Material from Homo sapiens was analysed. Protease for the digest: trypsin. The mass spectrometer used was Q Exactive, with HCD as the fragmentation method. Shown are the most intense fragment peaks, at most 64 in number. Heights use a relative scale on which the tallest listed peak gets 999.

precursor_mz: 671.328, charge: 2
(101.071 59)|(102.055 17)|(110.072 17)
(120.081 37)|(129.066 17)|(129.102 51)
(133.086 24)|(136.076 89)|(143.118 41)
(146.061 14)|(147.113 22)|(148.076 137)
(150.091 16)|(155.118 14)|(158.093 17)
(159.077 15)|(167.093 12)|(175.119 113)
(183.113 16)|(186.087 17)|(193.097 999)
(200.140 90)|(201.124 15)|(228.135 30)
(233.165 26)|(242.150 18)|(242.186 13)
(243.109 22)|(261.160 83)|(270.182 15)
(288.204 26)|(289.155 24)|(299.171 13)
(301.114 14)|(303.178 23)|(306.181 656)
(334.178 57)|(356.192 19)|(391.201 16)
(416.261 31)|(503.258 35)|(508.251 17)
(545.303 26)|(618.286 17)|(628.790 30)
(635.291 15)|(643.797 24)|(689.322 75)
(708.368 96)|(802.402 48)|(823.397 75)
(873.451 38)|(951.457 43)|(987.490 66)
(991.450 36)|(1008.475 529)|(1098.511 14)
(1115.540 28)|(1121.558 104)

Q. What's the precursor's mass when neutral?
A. Computed: 1340.641 Da. Method: (m/z − 1.00728) × 2.

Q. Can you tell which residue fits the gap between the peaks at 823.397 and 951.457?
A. The gap equals 128.060 and corresponds to glutamine (Q), which has a residue mass of 128.059.

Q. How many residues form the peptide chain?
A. The peptide is 10 residues long.

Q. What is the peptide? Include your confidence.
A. [Carbamidomethyl]-YLGQDYEQLR (0.85)

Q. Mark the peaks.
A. 193.097 is a1; 306.181 is a2; 1008.475 is y8; 175.119 is y1; 1121.558 is y9; 708.368 is y5; 136.076 is imm. Y; 823.397 is y6; 101.071 is imm. Q; 334.178 is b2; 951.457 is y7; 991.450 is y8-17; 416.261 is y3; 288.204 is y2; 545.303 is y4; 242.150 is internal-QL; 158.093 is y1-17; 102.055 is imm. E; 186.087 is internal-GQ; 391.201 is b3; 301.114 is internal-GQD; 299.171 is internal-LGQ

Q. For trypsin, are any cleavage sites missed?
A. No, none.